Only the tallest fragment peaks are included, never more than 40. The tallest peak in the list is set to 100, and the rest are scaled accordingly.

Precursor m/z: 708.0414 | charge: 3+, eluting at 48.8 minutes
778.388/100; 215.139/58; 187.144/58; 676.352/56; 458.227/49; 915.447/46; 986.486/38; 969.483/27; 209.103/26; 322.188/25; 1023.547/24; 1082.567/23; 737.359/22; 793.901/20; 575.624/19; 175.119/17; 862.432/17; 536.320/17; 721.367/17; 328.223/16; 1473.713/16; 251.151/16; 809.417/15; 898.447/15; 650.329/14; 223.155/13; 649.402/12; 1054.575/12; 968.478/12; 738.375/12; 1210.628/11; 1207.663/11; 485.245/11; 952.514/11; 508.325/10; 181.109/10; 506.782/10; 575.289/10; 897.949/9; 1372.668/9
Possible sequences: {"TLLAHLTSDAIAHGATTC(cam)LR": 0.99}
Formula: C90H152N28O29S
Calculated monoisotopic mass: 2121.1001 Da
Intensity explained: 78%
Annotated peaks:
175.119,y_1
650.329,y_5
721.367,y_6
778.388,y_7
915.447,y_8
458.227,y_8++
986.486,y_9
1372.668,y_13
1473.713,y_14
737.359,y_14++
793.901,y_15++
862.432,y_16++
897.949,y_17++
215.139,b_2
328.223,b_3
536.320,b_5
649.402,b_6
952.514,b_9
1023.547,b_10
1207.663,b_12
968.478,y_9-H2O
187.144,a_2
508.325,a_5
181.109,internal AH-CO
209.103,internal AH
223.155,internal HL-CO
251.151,internal HL
322.188,internal LAH
898.447,y_17++ isotope

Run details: The material is from Homo sapiens. Experimental condition: clinical group: histologically normal; time: adult; material: monocytes; extract: basic reversed-phase peptide fractionation; method: basic reversed-phase fractionation, LTQ Orbitrap Elite; fraction: 05. The peptide ions were fragmented by HCD.